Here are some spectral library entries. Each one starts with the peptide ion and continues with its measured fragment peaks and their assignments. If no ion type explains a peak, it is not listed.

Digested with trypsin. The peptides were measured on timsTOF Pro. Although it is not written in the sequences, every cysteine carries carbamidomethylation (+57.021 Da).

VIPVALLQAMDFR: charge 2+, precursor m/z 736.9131
298.210 77 ALL internal
322.185 270 y2
381.245 417 IPVA internal
437.207 88 y3
480.309 114 b5
494.328 346 PVALL internal
568.246 95 y4
582.317 102 y10^2+
630.839 999 y11^2+
639.281 503 y5
687.379 196 y12^2+
750.317 100 y6-NH3
767.344 702 y6
880.429 275 y7
993.510 406 y8
1064.546 500 y9
1260.668 642 y11
Probability correct: 0.99

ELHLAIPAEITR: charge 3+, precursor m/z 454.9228
223.151 44 LH-CO internal
251.148 162 LH internal
259.133 168 y2-NH3
276.161 38 y2
362.181 370 b3-H2O
372.215 90 y3-NH3
380.187 763 b3
389.247 325 y3
435.269 73 LHLA internal
465.280 74 a4
475.262 120 b4-H2O
493.270 636 b4
500.279 72 y4-H2O
518.289 601 y4
536.312 174 a5
564.309 650 b5
571.322 72 y5-H2O
572.303 67 y5-NH3
589.323 999 y5
649.399 50 a6
659.383 55 b6-H2O
677.386 145 b6
686.375 808 y6
Probability correct: 0.99